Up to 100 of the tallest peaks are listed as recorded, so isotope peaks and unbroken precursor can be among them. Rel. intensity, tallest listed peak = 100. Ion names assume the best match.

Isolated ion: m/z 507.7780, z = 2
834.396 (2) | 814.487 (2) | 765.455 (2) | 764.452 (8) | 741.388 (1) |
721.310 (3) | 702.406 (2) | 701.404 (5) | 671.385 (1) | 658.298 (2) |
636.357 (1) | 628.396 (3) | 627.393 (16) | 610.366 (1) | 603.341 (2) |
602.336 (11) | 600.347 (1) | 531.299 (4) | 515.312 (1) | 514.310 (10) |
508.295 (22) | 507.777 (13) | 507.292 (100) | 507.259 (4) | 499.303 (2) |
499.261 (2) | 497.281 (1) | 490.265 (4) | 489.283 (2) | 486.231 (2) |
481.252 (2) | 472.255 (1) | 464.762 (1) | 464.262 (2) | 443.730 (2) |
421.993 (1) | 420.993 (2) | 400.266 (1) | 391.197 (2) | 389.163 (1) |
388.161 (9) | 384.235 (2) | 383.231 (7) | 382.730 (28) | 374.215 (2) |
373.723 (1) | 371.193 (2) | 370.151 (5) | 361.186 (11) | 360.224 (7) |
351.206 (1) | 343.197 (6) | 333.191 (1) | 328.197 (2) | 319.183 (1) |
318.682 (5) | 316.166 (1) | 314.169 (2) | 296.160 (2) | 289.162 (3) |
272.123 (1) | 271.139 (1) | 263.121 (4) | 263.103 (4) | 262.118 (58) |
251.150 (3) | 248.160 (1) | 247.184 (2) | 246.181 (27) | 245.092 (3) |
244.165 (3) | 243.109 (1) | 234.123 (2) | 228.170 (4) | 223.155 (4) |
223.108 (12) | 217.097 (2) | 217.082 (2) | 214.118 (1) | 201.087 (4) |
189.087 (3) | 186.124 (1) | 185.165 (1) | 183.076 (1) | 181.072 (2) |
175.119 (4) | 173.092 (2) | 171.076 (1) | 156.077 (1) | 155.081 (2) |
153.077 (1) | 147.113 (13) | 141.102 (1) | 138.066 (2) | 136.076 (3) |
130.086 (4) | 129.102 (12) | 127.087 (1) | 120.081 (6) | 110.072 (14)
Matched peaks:
ion	m/z
y1+	147.11
y2+	244.17
y3+	400.27
y4+	514.31
y5+	627.39
y6+	764.45
y6++	382.73
y7++	464.26
b3+	388.16
y1-H2O+	129.10
y1-NH3+	130.09
y4-NH3+	497.28
y5-NH3+	610.37
y6-NH3++	374.22
b3-H2O+	370.15
a2+	223.11
prec-NH3++	499.26
prec++	507.78
internal LNR	384.24
imm H	110.07
imm Y	136.08
y6++ 13C	383.23
b3+ 13C	389.16
y7++ 13C	464.76
y4+ 13C	515.31
y5+ 13C	628.40
y6+ 13C	765.46
Peptide: SYHLNRPK
Confidence: very strong
Modifications: none | Chemical formula: C45H71N15O12 | Calculated mass: 1013.5407 Da | Error: +0.8 ppm | Explained intensity: 32% | From protein: 3-hydroxyisobutyryl-CoA hydrolase (A0A0F7SUR0) | Position in protein: 67-74 | Organism: Phaffia rhodozyma | Stretches of unproven order: none

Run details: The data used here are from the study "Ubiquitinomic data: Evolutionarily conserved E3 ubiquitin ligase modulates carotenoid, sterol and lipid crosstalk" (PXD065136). Source species: Phaffia rhodozyma. Protease: trypsin. Instrument: Q Exactive HF-X (fragmentation by HCD).